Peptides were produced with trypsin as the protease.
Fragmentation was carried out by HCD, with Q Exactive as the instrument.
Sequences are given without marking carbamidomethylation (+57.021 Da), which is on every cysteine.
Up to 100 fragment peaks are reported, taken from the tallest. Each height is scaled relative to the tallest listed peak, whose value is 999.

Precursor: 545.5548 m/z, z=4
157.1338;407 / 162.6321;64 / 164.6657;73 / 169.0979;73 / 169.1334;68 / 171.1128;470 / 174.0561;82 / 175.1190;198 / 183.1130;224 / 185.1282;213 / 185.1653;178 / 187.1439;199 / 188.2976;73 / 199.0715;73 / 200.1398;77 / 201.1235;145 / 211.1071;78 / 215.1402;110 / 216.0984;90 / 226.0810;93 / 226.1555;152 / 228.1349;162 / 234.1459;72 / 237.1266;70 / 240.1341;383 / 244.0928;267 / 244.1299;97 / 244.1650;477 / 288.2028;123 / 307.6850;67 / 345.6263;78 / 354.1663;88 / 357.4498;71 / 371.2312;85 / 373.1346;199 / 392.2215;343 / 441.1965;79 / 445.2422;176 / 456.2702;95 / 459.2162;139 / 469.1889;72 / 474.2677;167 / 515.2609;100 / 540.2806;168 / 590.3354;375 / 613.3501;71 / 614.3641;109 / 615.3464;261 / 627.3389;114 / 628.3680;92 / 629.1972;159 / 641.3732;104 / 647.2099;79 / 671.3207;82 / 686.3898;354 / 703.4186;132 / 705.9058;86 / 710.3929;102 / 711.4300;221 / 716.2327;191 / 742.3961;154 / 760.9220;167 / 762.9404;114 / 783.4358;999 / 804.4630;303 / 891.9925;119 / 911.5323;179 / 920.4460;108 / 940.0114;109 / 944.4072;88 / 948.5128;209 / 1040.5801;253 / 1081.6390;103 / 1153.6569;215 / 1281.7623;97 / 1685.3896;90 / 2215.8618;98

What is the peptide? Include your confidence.
1. VALNEELEKIEKPAGISNPK	99%

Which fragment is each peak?
783.4358 -> y8+; 244.1650 -> y2+; 171.1128 -> b2+; 686.3898 -> y7+; 392.2215 -> y8++; 615.3464 -> y6+; 1040.5801 -> y10+; 1153.6569 -> y11+; 948.5128 -> y17++; 373.1346 -> NEE internal; 911.5323 -> y9+; 445.2422 -> y4+; 540.2806 -> PAGISN internal; 226.1555 -> y2-H2O+; 641.3732 -> y12++; 1281.7623 -> y12+; 456.2702 -> y9++; 705.9058 -> y13++; 371.2312 -> LEK internal

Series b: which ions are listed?
b2.

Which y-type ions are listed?
y2, y4, y6, y7, y8, y9, y10, y11, y12, y13 and y17.

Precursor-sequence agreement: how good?
The deviation from the calculated m/z of 545.5547 is +0.2 ppm.